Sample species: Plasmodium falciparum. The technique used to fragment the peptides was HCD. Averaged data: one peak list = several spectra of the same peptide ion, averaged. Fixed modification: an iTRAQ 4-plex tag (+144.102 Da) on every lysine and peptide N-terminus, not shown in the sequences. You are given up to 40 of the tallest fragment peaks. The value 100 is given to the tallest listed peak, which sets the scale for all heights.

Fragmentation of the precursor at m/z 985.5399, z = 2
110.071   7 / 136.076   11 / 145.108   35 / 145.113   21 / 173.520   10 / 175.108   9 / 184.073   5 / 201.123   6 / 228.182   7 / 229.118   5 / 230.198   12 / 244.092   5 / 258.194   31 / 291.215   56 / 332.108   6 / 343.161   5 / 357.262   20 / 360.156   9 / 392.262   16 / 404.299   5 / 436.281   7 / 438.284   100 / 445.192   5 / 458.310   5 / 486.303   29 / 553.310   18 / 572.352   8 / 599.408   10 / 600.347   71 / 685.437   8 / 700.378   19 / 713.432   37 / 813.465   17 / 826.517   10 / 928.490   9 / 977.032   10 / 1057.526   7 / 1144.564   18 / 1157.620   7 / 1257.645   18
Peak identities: 291.22 (y1 +K); 438.28 (y2 +F); 553.31 (y3 +D); 700.38 (y4 +F); 813.47 (y5 +I); 928.49 (y6 +D); 1057.53 (y7 +E); 1144.56 (y8 +S); 1257.65 (y9 +L); 258.19 (b1 +I); 357.26 (b2 +V); 486.30 (b3 +E); 600.35 (b4 +N); 713.43 (b5 +I); 826.52 (b6 +L); 1157.62 (b9 +SED); 230.20 (a1); 458.31 (a3); 572.35 (a4); 685.44 (a5); 977.03 (parent-NH3^2); 201.12 (internal LS); 229.12 (internal VE); 244.09 (internal EN); 332.11 (internal SED); 343.16 (internal VEN); 445.19 (internal LSED); 145.11 (intact tag)
Best candidate: IVENILSEDIFDFK (very high)
Modifications: only the fixed ones; Chemical formula: C86[13C]6H144N18[15N]2O27; Intensity explained: 83%